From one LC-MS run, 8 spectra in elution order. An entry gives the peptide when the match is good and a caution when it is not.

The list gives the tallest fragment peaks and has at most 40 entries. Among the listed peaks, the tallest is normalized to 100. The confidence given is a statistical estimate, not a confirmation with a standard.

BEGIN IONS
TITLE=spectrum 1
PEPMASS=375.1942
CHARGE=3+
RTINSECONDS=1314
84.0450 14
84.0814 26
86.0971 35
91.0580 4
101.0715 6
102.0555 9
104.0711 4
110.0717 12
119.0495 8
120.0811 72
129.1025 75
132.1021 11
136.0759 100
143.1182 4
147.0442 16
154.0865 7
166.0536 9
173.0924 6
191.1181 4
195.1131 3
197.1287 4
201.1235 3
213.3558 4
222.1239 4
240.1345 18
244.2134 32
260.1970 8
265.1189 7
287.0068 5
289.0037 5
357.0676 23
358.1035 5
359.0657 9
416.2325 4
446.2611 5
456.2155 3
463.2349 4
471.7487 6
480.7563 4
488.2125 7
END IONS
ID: YEKQEGEKL (0.90)
Monoisotopic mass: 1122.5557 Da
Bonds covered: 5 of 8
Taxon: Homo sapiens
Interpreted peaks:
- 84.05: imm(E-18)
- 84.08: imm(K-17)
- 86.10: imm(L/I)
- 101.07: imm(Q)
- 102.06: imm(E)
- 132.10: y1
- 136.08: imm(Y)
- 260.20: y2
- 265.12: a2
- 416.23: y7(2+)
- 446.26: y4
- 471.75: y8-18(2+)
- 480.76: y8(2+)

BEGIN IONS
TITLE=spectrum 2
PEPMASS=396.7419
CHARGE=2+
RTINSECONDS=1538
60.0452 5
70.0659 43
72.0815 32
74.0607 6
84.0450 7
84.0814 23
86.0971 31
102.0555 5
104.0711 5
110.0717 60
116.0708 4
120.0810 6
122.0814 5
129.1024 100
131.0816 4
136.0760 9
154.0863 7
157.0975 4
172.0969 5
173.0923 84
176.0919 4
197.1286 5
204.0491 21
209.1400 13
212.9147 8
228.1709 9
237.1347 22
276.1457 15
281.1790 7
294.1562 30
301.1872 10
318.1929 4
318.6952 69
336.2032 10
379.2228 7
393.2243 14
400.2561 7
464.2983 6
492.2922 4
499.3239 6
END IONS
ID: GVHVVKPG (0.85)
Monoisotopic mass: 791.4654 Da
Bonds covered: 5 of 7
Taxon: Staphylococcus aureus
Interpreted peaks:
- 70.07: imm(P)
- 72.08: imm(V)
- 84.08: imm(K-17)
- 110.07: imm(H)
- 129.10: a2
- 157.10: b2
- 173.09: y2
- 209.14: internal VH-28
- 228.17: internal VK
- 237.13: internal VH
- 276.15: b3-18
- 294.16: b3
- 301.19: y3
- 318.70: y6(2+)
- 336.20: internal VHV
- 393.22: b4
- 400.26: y4
- 464.30: a5
- 492.29: b5
- 499.32: y5

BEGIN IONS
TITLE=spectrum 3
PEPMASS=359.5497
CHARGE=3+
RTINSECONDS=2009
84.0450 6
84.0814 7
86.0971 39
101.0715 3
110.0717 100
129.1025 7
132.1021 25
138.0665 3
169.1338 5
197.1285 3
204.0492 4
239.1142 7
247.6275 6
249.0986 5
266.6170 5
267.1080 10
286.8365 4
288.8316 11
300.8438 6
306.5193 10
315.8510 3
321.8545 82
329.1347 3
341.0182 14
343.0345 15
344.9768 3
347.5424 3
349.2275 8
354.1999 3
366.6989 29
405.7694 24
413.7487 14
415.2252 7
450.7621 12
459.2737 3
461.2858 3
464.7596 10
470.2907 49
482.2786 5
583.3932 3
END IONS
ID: unknown

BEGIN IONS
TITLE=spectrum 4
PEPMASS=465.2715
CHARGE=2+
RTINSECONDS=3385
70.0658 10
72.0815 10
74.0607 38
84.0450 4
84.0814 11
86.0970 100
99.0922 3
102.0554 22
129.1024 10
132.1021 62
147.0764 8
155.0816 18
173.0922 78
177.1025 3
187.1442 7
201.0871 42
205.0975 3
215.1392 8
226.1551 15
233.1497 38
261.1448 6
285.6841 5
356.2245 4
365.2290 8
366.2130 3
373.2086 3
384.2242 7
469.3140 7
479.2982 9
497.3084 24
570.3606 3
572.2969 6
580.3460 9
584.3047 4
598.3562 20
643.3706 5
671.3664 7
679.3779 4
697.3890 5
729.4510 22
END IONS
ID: AEPKGTITL (0.80)
Interpreted peaks:
- 70.07: imm(P)
- 74.06: imm(T)
- 84.05: imm(E-18)
- 84.08: imm(K-17)
- 86.10: imm(L/I)
- 102.06: imm(E)
- 132.10: y1
- 173.09: a2
- 201.09: b2
- 215.14: y2-18
- 226.16: internal PK
- 233.15: y2
- 356.22: y7-18(2+)
- 365.23: y7(2+)
- 373.21: internal GTIT
- 384.22: internal PKGT
- 497.31: internal PKGTI
- 584.30: b6
- 598.36: internal PKGTIT
- 679.38: b7-18
- 697.39: b7
- 729.45: y7

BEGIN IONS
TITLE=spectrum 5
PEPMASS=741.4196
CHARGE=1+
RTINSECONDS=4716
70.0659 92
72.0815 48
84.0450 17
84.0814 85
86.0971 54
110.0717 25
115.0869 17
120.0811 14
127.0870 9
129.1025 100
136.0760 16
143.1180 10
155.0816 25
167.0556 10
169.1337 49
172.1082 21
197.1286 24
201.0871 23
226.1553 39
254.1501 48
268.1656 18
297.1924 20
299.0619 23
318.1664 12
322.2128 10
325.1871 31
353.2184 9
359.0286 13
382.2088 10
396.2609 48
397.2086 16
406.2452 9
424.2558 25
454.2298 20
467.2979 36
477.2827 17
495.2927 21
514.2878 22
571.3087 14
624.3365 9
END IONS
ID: GLGPVAEV (0.95)
Monoisotopic mass: 740.4069 Da
Bonds covered: 6 of 7
Taxon: Homo sapiens
Interpreted peaks:
- 70.07: imm(P)
- 72.08: imm(V)
- 84.05: imm(E-18)
- 86.10: imm(L/I)
- 143.12: a2
- 254.15: internal GPV
- 268.17: internal LGP
- 297.19: a4
- 318.17: y3
- 325.19: b4
- 396.26: a5
- 397.21: internal PVAE
- 406.25: b5-18
- 424.26: b5
- 467.30: a6
- 477.28: b6-18
- 495.29: b6
- 514.29: y5
- 571.31: y6
- 624.34: b7

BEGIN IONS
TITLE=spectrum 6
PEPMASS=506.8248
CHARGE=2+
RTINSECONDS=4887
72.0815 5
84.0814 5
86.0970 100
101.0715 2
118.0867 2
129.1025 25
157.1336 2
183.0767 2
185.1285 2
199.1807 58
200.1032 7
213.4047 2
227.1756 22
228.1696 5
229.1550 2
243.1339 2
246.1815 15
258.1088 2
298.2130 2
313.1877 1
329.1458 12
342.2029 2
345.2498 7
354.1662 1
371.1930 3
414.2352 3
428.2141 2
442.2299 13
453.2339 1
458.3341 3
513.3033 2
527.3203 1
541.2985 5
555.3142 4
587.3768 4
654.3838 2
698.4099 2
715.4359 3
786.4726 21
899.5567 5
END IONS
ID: LLAQISALAL (0.75)
Interpreted peaks:
- 86.10: imm(L/I)
- 101.07: imm(Q)
- 185.13: y2-18
- 199.18: a2
- 200.10: internal AQ
- 227.18: b2
- 298.21: b3
- 313.19: internal LAQ
- 587.38: y6
- 698.41: y7-17
- 715.44: y7
- 786.47: y8
- 899.56: y9

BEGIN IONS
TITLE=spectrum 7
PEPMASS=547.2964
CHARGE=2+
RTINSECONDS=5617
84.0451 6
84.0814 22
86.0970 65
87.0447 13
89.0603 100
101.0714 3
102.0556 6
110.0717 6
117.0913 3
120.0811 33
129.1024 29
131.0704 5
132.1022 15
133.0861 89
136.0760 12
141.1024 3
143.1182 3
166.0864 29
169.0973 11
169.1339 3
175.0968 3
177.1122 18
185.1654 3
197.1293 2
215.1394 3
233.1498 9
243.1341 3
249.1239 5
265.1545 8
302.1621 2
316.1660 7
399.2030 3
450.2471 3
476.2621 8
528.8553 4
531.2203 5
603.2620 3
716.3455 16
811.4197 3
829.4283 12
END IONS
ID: KEEDTILVF (0.90)
Monoisotopic mass: 1092.5703 Da
Bonds covered: 4 of 8
Taxon: Homo sapiens
Interpreted peaks:
- 84.05: imm(E-18)
- 84.08: imm(K-17)
- 86.10: imm(L/I)
- 102.06: imm(E)
- 120.08: imm(F)
- 166.09: y1
- 265.15: y2
- 603.26: b5
- 716.35: b6
- 811.42: b7-18
- 829.43: b7

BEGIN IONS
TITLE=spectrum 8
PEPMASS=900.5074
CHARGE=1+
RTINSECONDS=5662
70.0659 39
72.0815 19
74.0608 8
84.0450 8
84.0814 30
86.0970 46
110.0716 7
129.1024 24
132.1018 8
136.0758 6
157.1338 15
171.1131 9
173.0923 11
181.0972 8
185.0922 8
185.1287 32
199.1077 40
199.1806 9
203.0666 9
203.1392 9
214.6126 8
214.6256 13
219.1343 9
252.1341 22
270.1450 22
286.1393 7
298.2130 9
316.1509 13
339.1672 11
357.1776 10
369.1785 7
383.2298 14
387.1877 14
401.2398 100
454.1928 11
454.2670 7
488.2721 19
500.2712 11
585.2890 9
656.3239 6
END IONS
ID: ALLDSPTAL (0.95)
Monoisotopic mass: 899.4964 Da
Bonds covered: 6 of 8
Taxon: Homo sapiens
Interpreted peaks:
- 70.07: imm(P)
- 74.06: imm(T)
- 86.10: imm(L/I)
- 132.10: y1
- 157.13: a2
- 171.11: internal PT-28
- 173.09: internal TA
- 181.10: internal PT-18
- 185.09: internal SP
- 185.13: b2
- 199.11: internal PT
- 203.07: internal DS
- 203.14: y2
- 252.13: internal PTA-18
- 270.15: internal PTA
- 286.14: internal SPT
- 298.21: b3
- 316.15: internal LDS
- 357.18: internal SPTA
- 383.23: y4-18
- 401.24: y4
- 488.27: y5
- 500.27: b5
- 585.29: y6-18

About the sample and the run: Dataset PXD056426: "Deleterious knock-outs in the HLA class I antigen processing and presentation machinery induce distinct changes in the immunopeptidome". Source species: Homo sapiens. The study examines how knocking out single genes of the HLA class I antigen processing and presentation machinery (B2M, TAP1, TAP2, TAPBP, IRF2, PDIA3, ERAP1, GANAB, SPPL3, CANX, CALR) in isogenic HAP1 cells changes the presented immunopeptidome compared with wild type cells. Three biological replicates per clone were immunoprecipitated for HLA-I peptides and measured by DDA and DIA, alongside shotgun proteomics. Conditions of this sample: strain: HAP1; material: cultured cells; extract: HLA class I immunopeptides (W6/32 immunoprecipitation). Data were acquired on peptides that had not been treated with a protease. Acquisition details: instrument Q Exactive HF, fragmentation HCD.